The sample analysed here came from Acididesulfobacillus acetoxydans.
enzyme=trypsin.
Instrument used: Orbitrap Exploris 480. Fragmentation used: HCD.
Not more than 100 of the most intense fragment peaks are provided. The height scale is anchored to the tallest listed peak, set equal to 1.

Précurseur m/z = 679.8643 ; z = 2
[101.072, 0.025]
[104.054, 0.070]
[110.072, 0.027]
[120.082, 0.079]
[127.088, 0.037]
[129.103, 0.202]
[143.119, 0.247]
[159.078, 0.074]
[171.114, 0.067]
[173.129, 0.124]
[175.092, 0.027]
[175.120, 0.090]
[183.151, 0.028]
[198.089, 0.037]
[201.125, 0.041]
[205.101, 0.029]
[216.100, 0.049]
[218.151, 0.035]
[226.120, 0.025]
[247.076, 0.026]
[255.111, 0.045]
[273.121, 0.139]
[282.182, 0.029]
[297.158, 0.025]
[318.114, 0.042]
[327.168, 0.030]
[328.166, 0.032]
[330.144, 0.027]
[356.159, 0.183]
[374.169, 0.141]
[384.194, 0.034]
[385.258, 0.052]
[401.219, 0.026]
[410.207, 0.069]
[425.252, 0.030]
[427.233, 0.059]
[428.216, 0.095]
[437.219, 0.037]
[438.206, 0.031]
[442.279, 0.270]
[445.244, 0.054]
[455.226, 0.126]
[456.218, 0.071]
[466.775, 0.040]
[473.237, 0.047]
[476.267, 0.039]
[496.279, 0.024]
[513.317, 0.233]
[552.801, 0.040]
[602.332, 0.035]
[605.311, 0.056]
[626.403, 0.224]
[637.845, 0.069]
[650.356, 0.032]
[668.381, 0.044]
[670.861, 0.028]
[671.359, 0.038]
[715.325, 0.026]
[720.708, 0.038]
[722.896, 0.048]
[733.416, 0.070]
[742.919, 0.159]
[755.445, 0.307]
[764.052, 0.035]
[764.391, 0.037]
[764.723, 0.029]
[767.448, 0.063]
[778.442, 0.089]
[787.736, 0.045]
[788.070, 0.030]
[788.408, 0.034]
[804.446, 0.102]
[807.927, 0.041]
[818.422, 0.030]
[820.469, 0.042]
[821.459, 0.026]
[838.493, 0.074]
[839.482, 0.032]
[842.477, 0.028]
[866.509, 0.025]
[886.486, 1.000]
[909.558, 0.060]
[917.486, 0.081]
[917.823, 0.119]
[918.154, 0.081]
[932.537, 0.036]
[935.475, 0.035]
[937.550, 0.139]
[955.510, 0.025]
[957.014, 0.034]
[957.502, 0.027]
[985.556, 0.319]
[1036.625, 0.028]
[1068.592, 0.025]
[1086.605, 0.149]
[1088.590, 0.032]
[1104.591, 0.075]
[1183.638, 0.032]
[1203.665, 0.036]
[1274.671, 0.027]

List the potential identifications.
1. TGNTVMELAGPLR (confidence 0.99)

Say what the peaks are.
886.486 y8+
985.556 y9+
755.445 y7+
442.279 y4+
513.317 y5+
626.403 y6+
356.159 b4-H2O+
1086.605 y10+
374.169 b4+
273.121 b3+
455.226 b5-H2O+
173.129 internal-TV-CO
175.120 y1+
159.078 b2+
104.054 Imm-M
445.244 a5+
385.258 y3+
216.100 internal-NT
473.237 b5+
255.111 b3-H2O+
201.125 internal-TV
671.359 prec-H2O++ 13C
198.089 internal-NT-H2O
425.252 y4-NH3+
670.861 prec-H2O++
226.120 internal-AGP
1068.592 y10-H2O+

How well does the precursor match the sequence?
Compared with the calculated m/z (679.8585), the error amounts to +8.6 ppm.

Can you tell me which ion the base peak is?
The ion y8+ gives the peak at m/z 886.486; it corresponds to the last 8 residues (MELAGPLR), charge 1+.